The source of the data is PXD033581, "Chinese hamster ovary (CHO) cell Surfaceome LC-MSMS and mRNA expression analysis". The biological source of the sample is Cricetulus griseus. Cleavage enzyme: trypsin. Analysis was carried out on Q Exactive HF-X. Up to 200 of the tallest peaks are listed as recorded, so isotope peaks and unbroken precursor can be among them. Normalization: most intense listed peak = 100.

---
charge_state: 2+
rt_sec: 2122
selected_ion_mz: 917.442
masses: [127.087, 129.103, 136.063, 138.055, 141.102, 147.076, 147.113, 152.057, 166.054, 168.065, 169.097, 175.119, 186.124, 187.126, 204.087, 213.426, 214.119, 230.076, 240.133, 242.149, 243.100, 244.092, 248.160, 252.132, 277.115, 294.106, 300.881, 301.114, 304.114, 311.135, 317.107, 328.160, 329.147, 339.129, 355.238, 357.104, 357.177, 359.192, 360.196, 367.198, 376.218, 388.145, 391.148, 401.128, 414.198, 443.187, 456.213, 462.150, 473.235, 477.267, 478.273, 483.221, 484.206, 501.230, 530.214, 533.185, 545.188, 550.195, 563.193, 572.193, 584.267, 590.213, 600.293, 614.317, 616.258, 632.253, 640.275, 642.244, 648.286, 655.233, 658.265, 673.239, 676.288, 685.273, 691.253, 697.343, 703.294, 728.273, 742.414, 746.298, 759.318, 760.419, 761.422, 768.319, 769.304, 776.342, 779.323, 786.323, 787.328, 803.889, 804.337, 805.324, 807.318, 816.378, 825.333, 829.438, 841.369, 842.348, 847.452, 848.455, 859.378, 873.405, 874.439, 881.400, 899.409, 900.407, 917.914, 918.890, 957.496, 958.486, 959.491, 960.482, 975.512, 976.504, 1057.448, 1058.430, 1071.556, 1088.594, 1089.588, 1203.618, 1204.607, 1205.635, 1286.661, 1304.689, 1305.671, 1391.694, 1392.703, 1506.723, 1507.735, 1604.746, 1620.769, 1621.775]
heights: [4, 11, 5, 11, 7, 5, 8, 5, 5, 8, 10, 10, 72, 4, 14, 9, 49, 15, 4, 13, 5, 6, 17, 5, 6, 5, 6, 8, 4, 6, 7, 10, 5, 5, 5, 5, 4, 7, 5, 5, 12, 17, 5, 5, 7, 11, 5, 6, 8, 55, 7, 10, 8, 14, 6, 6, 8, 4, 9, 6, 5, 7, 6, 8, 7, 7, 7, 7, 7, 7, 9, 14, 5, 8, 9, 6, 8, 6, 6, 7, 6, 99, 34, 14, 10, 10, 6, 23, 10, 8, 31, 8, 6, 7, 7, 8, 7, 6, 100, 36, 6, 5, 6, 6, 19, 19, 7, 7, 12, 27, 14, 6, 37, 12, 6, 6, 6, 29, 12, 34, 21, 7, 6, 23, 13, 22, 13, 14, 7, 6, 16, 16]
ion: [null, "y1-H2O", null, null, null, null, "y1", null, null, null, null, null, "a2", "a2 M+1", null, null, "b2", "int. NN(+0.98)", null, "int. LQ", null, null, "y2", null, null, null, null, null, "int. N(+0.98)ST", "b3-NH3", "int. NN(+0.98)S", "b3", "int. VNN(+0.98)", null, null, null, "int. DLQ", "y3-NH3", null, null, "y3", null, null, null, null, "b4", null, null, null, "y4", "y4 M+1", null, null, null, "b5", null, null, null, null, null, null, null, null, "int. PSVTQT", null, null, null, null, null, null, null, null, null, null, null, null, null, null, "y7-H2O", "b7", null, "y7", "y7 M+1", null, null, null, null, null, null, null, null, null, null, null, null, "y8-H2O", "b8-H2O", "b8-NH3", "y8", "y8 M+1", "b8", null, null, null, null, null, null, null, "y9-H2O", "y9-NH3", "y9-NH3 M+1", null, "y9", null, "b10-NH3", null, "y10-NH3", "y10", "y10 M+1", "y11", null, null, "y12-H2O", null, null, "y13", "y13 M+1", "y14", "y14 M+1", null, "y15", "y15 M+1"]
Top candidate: NVNN(+0.98)STDLQSPSVTQTK [probable, 95%]
Modified residues: deamidation on N4; Molecular formula: C74H124N22O32; Calculated mass: 1832.8752 Da; Cleavages seen: 13 of 16; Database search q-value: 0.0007; Species: Cricetulus griseus